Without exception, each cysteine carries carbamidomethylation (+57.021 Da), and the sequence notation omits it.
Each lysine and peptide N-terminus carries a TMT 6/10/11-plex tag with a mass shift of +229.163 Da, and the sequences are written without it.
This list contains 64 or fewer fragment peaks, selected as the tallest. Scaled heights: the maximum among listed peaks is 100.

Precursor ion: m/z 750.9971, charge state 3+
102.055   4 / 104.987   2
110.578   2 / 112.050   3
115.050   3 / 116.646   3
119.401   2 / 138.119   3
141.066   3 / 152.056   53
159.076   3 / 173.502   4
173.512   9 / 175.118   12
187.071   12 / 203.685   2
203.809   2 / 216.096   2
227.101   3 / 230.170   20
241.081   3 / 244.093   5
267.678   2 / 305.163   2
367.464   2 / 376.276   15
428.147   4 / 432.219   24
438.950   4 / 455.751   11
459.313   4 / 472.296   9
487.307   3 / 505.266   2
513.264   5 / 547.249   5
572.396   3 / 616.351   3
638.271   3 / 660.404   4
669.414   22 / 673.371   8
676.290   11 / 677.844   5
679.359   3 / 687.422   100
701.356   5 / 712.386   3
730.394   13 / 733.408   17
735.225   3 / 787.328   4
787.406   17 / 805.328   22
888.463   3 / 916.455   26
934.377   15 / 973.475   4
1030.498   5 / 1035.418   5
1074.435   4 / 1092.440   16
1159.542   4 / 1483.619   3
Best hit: LESGGGGEGGEGTEEEDGAER
Conf.: 99%
Modified residues: only the fixed ones | Formula: C85[13C]4H140N25[15N]O42 | Theoretical neutral mass: 2249.9723 Da | Share of listed intensity explained: 41% | Cleavages seen: 16 of 20 | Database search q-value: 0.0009 | Taxon: Homo sapiens | Observed mass: 2249.969 Da
Fragment matches:
y(1)	175.118
y(4)	432.219
y(5)	547.249
y(6)	676.290
y(7)	805.328
y(8)	934.377
y(9)	1035.418
y(10)	1092.440
b(2)	472.296
b(4)	616.351
b(5)	673.371
b(6)	730.394
b(7)	787.406
b(8)	916.455
b(9)	973.475
b(10)	1030.498
b(11)	1159.542
y(10)-18	1074.435
b(6)-18	712.386
a(8)	888.463
internal GGE	244.093
imm E	102.055
intact tag	230.170

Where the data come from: The sample material stems from Homo sapiens. enzyme=trypsin. The instrument was LTQ Orbitrap, and the fragmentation method was HCD.